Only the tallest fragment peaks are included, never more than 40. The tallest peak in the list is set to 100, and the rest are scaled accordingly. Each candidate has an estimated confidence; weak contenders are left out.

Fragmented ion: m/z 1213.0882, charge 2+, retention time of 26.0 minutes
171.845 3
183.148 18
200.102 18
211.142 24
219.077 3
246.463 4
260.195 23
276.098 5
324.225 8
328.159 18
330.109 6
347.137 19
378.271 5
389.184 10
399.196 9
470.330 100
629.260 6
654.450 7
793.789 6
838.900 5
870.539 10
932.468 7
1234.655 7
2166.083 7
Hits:
- AQQAM[Oxidation]QLM[Oxidation]QESNYTDALPLLK 90%
Modified residues: oxidation on M5 and oxidation on M8
Molecular formula: C103H169N27O36S2
Calculated monoisotopic mass: 2424.1665 Da
Share of listed intensity explained: 82%
Backbone bonds with an ion: 7 of 20
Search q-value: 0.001
Order not shown by the fragments: A1-Q2, M5-E10, S11-D15, A16-L17, P18-L19, L20-K21
Marked peaks: {"internal-LP-CO": 183.148, "b(2)": 200.102, "internal-LP": 211.142, "internal-AM[Oxidation]": 219.077, "y(2)": 260.195, "internal-M[Oxidation]Q": 276.098, "internal-LPL": 324.225, "b(3)": 328.159, "internal-QAM[Oxidation]": 347.137, "internal-M[Oxidation]QL": 389.184, "b(4)": 399.196, "y(4)": 470.330, "y(6)": 654.450, "y(11)": 1234.655}

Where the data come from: Digestion enzyme: trypsin. Fragment ions were generated by HCD.